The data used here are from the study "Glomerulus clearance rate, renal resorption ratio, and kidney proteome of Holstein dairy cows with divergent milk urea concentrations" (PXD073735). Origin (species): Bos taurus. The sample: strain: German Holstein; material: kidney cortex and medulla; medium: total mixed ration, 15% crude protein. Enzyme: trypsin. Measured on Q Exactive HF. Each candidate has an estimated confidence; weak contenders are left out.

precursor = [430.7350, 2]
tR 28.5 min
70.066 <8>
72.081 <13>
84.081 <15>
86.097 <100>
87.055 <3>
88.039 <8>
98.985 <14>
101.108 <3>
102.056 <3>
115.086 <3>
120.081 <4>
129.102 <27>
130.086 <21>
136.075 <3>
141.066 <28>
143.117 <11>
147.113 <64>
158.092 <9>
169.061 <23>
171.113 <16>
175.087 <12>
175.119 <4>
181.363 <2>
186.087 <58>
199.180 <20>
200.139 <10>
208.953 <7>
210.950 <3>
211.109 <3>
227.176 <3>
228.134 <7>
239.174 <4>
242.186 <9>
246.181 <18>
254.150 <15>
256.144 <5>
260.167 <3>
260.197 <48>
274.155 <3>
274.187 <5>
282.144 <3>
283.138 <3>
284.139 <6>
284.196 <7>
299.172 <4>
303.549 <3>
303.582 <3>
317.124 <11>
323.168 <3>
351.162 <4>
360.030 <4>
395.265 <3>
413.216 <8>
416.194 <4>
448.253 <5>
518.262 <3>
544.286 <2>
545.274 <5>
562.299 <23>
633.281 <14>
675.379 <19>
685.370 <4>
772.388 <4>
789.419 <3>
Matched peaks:
147.113,y1
246.181,y2
448.253,y3
562.299,y4
675.379,y5
789.419,y6
186.087,b2
299.172,b3
413.216,b4
129.102,y1-H2O
130.086,y1-NH3
544.286,y4-H2O
545.274,y4-NH3
169.061,b2-NH3
282.144,b3-NH3
158.092,a2
200.139,internal NI-CO
228.134,internal NI
317.124,internal NW[Oxidation]
416.194,internal NW[Oxidation]V
72.081,imm(V)
84.081,imm(K-NH3)
86.097,imm(L/I)
87.055,imm(N)
101.108,imm(K)
Candidate peptides:
1. ANINW[Oxidation]VK, 90%
PTMs: oxidation on W5
Elemental formula: C39H61N11O11
Theoretical neutral mass: 859.4552 Da
Precursor mass error: +0.3 ppm
Intensity explained: 60%
Bonds covered: 6 of 6
Species: Bos taurus
Observed mass: 859.455 Da